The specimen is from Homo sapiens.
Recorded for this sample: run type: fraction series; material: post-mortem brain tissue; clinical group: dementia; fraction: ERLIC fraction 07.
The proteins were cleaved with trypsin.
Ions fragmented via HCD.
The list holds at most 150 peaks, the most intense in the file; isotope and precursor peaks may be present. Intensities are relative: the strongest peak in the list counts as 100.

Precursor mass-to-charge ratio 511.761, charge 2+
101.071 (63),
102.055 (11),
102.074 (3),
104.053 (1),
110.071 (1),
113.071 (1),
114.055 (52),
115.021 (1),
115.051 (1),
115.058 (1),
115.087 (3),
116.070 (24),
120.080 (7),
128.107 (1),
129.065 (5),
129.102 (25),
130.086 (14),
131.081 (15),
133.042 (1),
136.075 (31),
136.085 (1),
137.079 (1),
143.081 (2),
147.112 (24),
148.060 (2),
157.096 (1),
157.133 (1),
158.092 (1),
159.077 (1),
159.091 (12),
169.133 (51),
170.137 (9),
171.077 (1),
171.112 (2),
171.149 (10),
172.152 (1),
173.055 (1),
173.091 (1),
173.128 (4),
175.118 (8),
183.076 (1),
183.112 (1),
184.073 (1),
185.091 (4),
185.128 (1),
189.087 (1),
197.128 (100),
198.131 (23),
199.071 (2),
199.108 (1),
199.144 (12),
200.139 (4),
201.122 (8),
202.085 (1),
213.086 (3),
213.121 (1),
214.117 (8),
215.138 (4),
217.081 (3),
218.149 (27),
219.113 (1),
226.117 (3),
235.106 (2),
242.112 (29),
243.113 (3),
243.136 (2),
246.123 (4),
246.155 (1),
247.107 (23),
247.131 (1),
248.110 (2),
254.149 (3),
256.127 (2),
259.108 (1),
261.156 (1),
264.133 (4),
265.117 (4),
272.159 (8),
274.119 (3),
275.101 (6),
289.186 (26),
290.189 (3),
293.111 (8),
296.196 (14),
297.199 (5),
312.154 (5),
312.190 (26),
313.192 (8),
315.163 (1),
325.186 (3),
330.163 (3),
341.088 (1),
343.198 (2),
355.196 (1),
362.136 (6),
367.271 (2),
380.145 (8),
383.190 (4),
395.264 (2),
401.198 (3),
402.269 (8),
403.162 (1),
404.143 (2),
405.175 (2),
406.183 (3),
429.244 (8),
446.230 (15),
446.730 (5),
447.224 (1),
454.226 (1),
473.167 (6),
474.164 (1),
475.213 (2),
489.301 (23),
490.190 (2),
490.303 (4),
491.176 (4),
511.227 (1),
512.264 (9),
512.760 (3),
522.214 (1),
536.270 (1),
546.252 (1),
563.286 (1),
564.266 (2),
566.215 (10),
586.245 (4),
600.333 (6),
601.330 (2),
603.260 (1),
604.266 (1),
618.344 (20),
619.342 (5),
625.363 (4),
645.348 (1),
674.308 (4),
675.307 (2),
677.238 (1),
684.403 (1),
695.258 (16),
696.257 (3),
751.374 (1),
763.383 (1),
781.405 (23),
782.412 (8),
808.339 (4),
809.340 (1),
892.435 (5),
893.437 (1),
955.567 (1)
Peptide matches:
* (ac)-AQYESLAAK: 0.70
* (ac)-AQYESIAAK: 0.25
Leucine and isoleucine cannot be told apart here.
Precursor neutral mass: 1021.507 Da
Peak assignments (best match): 101.071: imm(Q) | 114.055: b1 | 136.075: imm(Y) | 242.112: b2 | 218.149: y2 | 289.186: y3 | 129.102: y1-H2O | 147.112: y1 | 489.301: y5 | 781.405: y7 | 618.344: y6 | 446.230: y8-H2O^2+ | 130.086: y1-NH3 | 102.055: imm(E) | 782.412: y7 isotope | 201.122: y2-NH3 | 214.117: a2 | 272.159: y3-NH3 | 380.145: int(YES) | 402.269: y4 | 600.333: y6-H2O | 362.136: int(YES-H2O) | 892.435: y8-NH3 | 619.342: y6 isotope | 312.154: int(ESL-H2O) | 446.730: y8-H2O^2+ isotope | 200.139: y2-H2O | 490.303: y5 isotope | 401.198: int(ESLA) | 102.074: imm(Q) isotope | 330.163: int(ESL) | 290.189: y3 isotope | 243.113: b2 isotope | 405.175: b3 | 343.198: int(SLAA) | 137.079: imm(Y) isotope | 893.437: y8-NH3 isotope | 115.058: b1 isotope